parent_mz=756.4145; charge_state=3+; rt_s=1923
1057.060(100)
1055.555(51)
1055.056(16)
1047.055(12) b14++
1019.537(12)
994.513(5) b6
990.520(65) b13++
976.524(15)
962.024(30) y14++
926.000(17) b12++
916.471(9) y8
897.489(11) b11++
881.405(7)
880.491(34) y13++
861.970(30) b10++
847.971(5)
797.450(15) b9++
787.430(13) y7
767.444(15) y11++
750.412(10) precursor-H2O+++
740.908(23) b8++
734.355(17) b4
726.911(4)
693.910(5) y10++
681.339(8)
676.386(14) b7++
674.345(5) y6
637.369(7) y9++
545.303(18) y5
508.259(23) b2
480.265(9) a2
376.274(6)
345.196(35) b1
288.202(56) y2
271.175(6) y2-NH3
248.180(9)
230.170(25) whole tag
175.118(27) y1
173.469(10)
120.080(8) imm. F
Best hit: (+229.16)-DYPEFLK(+229.16)ELEAGEIR (confident, 99%)
Cleavages seen: 13 of 14
Protein: Putative bifunctional purine biosynthesis protein (CTHT_0057880, G0SCN7)
Residues: 150-164
Protein's organism: Chaetomium thermophilum

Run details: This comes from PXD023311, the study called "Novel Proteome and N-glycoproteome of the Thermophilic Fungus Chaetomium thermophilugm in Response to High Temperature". Biological source: Thermochaetoides thermophila. The sample: strain: CGMCC 3.17990; material: mycelium; medium: CCM medium; time: 3 days growth; temperature: 30, 50 and 55 °C mixed in one TMT set; fraction: 10. Proteins were cut into peptides with trypsin. MS instrument: Q Exactive Plus | fragmentation: HCD.